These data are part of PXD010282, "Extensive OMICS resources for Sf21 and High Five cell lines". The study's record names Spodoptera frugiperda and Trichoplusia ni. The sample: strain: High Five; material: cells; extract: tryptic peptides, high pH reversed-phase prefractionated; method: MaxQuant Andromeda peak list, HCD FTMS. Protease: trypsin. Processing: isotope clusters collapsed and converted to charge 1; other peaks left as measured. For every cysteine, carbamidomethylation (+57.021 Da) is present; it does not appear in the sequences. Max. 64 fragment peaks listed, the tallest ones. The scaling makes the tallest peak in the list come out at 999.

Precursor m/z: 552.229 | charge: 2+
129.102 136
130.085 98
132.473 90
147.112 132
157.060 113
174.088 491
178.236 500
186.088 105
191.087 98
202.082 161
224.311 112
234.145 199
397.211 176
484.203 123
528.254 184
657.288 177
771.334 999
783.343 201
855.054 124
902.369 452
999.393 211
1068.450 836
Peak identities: y1 +K at 147.112, y2 +S at 234.145, y3 +Y at 397.211, y4 +M at 528.254, y5 +E at 657.288, y6 +N at 771.334, y7 +M at 902.369, b2 +NS at 202.082, y1-H2O at 129.102, y1-NH3 at 130.085, a2 at 174.088
Assignment: NSMNEMYSK [99%]
Monoisotopic mass: 1102.4423 Da
Share of listed intensity explained: 56%
Bond coverage: 7 of 8
Measured neutral mass: 1102.443 Da
Residues the ladder does not order: N1-S2